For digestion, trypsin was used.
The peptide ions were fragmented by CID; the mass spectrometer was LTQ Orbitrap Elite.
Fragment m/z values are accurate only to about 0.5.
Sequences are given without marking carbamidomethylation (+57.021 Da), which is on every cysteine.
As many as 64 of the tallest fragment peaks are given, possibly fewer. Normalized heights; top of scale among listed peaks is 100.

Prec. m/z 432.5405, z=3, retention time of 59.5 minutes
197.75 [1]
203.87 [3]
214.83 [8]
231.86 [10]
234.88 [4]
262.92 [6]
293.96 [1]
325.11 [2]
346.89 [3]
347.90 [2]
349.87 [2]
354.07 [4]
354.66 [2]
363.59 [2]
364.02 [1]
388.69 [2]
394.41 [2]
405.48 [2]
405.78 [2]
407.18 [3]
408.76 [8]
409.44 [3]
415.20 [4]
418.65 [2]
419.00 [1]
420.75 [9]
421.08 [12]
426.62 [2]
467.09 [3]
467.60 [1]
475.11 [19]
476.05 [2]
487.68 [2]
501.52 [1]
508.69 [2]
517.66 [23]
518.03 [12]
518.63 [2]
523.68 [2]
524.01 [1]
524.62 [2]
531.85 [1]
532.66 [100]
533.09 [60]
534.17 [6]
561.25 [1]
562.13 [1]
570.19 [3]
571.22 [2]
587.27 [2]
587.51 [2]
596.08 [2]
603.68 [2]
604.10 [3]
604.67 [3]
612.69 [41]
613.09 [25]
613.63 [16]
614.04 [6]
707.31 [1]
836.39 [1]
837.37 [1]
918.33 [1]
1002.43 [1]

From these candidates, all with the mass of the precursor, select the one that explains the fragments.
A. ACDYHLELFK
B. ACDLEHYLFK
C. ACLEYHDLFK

Pick B, ACDLEHYLFK.

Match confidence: firm
Assignments: 407.18 y3, 570.19 y4, 354.07 y5(2+), 475.11 y7(2+), 532.66 y8(2+), 612.69 y9(2+), 408.76 y9(3+), 231.86 b2, 346.89 b3, 426.62 p-18(3+)